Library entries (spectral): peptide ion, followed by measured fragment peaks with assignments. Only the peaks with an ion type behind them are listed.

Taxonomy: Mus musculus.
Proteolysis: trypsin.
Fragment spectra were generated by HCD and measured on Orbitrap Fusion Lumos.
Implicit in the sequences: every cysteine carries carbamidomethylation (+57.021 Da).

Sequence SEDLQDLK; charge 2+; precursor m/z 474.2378
BEGIN PEAKS
x=129.102 y=0.17 (y1-18)
x=147.112 y=0.21 (y1)
x=189.087 y=0.95 (a2)
x=217.082 y=0.49 (b2)
x=260.196 y=0.28 (y2)
x=332.109 y=0.28 (b3)
x=472.202 y=0.22 (internal DLQD)
x=503.283 y=0.18 (y4)
x=616.361 y=0.22 (y5)
x=731.394 y=1.00 (y6)
END PEAKS
Probability: 99%